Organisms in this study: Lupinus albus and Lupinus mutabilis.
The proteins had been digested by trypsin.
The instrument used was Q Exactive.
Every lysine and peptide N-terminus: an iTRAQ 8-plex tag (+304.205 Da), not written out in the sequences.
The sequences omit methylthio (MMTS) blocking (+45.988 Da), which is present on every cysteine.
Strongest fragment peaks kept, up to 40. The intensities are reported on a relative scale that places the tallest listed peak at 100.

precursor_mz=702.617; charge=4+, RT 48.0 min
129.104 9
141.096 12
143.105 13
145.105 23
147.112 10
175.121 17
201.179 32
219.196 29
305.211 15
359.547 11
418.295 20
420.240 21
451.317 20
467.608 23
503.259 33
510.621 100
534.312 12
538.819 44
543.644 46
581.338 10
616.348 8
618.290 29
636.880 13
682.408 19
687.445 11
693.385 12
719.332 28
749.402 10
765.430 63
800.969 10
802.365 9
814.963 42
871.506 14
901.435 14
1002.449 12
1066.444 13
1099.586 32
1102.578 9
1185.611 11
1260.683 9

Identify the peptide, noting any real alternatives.
  DHSKPVQEVIAEM[+15.9949]TDGGVDR 0.99

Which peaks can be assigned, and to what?
510.621  b8^3+
765.430  b8^2+
543.644  b9^3+
538.819  b4^2+
814.963  b9^2+
503.259  y5
618.290  y6
719.332  y7
467.608  b7^3+
420.240  b1
175.121  y1
305.211  intact tag
871.506  b10^2+
636.880  b6^2+
1066.444  y10
1002.449  y10-CH4SO
1185.611  y19-H2O^2+
359.547  b4^3+
581.338  b10^3+
802.365  y8-CH4SO